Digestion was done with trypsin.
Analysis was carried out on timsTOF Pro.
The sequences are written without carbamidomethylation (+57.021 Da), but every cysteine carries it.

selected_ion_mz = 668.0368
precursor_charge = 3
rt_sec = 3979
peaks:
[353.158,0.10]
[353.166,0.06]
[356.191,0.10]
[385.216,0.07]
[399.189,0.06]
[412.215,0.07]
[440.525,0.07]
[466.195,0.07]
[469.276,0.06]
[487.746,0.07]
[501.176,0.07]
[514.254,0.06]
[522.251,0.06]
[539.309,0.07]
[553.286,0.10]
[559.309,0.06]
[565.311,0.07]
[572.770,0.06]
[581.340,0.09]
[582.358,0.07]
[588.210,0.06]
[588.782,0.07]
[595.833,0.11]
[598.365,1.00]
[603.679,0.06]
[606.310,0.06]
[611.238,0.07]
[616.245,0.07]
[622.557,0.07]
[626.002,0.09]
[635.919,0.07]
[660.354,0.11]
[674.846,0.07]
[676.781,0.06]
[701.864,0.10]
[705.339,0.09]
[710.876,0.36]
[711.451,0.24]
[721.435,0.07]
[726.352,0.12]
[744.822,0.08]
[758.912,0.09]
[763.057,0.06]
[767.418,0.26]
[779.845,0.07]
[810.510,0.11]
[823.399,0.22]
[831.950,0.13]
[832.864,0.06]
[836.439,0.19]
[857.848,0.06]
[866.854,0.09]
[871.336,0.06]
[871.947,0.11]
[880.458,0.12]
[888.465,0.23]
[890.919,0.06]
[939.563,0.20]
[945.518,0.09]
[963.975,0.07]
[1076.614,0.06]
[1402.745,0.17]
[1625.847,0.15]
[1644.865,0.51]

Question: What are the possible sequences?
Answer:
#1 LLNQLTENHEVIPVINR: high

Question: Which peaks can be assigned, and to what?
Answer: y5 598.37, y6 711.45, y7 810.51, y8 939.56, y9 1076.61, y10(2+) 595.83, y11(2+) 660.35, y12(2+) 710.88, y13(2+) 767.42, y15(2+) 888.47, b4 469.28, b5 582.36, y3-NH3 385.22, y5-NH3 581.34, y12-H2O 1402.75, y13-NH3(2+) 758.91, y14-NH3 1644.87, int. LNQ 356.19